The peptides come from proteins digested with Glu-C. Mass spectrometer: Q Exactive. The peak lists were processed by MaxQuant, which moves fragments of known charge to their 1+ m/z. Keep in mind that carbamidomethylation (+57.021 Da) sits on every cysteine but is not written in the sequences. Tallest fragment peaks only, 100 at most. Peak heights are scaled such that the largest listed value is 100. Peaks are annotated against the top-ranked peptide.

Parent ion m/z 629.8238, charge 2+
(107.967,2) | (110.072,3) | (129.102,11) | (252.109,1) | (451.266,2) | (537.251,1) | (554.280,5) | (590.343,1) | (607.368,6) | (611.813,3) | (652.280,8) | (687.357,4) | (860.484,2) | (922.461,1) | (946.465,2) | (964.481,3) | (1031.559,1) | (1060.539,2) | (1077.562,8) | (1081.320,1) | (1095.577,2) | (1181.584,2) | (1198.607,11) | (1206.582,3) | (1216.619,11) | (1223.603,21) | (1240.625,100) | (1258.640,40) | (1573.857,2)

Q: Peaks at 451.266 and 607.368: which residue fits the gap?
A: Peak-to-peak difference 156.102; matches arginine (R), residue mass 156.101.

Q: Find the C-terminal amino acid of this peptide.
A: Y, that is, tyrosine.

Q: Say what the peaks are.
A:
451.266  y3 +RIY
607.368  y4 +R
252.109  b2 +HN
537.251  b4 +ER
652.280  b5 +D
964.481  b7 +RR
1077.562  b8 +I
590.343  y4-NH3
860.484  y6-H2O
946.465  b7-H2O
1060.539  b8-NH3
1258.640  precursor
110.072  H immonium

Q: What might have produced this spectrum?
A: HNERDRRIY [99%]

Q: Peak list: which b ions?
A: b2, b4, b5, b7 and b8.

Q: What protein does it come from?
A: Peptidyl-prolyl cis-trans isomerase FKBP5 (FKBP5, Q13451), residues 401 to 409.

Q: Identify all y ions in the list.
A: y3 and y4.